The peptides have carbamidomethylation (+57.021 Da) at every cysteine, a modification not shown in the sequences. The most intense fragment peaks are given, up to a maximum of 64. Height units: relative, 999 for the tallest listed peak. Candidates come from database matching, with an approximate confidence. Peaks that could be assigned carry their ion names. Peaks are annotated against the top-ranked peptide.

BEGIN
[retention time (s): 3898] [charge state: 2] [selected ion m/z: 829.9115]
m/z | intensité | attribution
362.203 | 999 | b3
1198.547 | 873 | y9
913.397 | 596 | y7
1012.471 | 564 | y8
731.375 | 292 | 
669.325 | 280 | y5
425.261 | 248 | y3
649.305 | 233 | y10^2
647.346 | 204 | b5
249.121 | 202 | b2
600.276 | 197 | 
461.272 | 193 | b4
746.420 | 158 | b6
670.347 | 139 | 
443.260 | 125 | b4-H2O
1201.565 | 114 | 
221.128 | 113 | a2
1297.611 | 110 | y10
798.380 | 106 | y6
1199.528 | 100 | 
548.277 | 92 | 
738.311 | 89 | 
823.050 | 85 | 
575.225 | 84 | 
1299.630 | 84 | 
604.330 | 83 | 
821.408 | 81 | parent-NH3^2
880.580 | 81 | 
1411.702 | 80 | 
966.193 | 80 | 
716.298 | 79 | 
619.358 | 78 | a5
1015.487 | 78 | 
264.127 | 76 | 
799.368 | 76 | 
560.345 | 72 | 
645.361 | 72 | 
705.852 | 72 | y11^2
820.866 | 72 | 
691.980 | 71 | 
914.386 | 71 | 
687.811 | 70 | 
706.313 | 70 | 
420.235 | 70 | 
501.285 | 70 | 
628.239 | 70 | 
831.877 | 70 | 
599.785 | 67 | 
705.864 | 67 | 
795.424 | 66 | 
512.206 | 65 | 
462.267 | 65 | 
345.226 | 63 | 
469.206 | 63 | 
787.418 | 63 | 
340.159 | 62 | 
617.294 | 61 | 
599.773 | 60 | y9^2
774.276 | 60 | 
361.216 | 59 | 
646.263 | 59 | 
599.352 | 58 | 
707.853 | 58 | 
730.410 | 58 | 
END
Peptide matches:
1. TFLVWVN[Deamidated]EEDHLR, 0.95
Mods: deamidation on N7; Molecular formula: C76H111N19O23; Monoisotopic mass: 1657.8100 Da; Precursor error: -0.9 ppm; Share of listed intensity explained: 59%; Protein: Creatine kinase B-type (CKB, P12277); Protein positions: 224-236; Organism: Homo sapiens; Precursor neutral mass: 1657.808 Da

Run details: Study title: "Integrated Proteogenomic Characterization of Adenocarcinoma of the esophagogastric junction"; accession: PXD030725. The sample derives from Homo sapiens. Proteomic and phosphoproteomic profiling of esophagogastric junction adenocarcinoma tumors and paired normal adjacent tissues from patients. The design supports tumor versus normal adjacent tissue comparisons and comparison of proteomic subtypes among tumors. Sample details: material: esophagogastric junction tissue. Protein digestion was performed with trypsin. The experiment used autoflex as its mass spectrometer.